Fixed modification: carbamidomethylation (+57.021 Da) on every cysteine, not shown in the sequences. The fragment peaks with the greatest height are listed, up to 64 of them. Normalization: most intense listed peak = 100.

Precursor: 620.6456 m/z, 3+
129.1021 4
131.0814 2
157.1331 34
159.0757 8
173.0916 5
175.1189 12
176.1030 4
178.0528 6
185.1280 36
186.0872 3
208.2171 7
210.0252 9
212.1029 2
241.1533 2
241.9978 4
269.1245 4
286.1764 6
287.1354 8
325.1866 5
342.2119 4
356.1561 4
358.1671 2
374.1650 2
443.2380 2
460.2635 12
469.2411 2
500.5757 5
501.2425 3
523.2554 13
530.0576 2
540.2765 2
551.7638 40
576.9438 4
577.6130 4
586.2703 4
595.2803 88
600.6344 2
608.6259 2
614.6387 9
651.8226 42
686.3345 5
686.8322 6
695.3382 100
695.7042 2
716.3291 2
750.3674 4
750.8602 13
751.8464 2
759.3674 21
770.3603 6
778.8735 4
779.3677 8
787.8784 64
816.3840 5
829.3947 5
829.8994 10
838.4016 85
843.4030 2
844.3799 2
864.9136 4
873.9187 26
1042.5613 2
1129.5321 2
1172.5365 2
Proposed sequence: LATGQSLSGPSGAGTDRER (0.99)
Modified residues: none
Chemical formula: C74H126N26O30
Mass error: +0.9 ppm
Matched intensity: 86%
Bonds covered: 11 of 18
From protein: Lysyl tRNA synthetase-like protein (RAM_23245, A0A9R0NYV1)
Location: 64-82
Organism: Amycolatopsis mediterranei
Explained peaks: y14++ (695.3382), y12++ (595.2803), y17++ (838.4016), y16++ (787.8784), y13++ (651.8226), y11++ (551.7638), b2 (185.1280), a2 (157.1331), y18++ (873.9187), y15++ (759.3674), y10++ (523.2554), y15-NH3++ (750.8602), y1 (175.1189), y3 (460.2635), precursor-H2O+++ (614.6387), internal TG (159.0757), y2-NH3 (287.1354), y16-NH3++ (779.3677), y14-H2O++ 13C (686.8322), b3 (286.1764), y14-H2O++ (686.3345), internal AT (173.0916), y17-H2O++ (829.3947), b4-H2O (325.1866), y12-H2O++ (586.2703), y18-H2O++ (864.9136), y15-H2O++ (750.3674), internal GQ (186.0872), b6-H2O (540.2765), y12-NH3 (1172.5365), internal TG-CO (131.0814), internal TGQS (374.1650), b18++ (843.4030), y6-NH3 (716.3291), y3-NH3 (443.2380)

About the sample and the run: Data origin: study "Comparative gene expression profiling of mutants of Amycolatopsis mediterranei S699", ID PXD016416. The sample originates from Amycolatopsis mediterranei S699. Sample conditions: material: cells. Proteolysis was carried out with trypsin. The mass spectrometer was Q Exactive.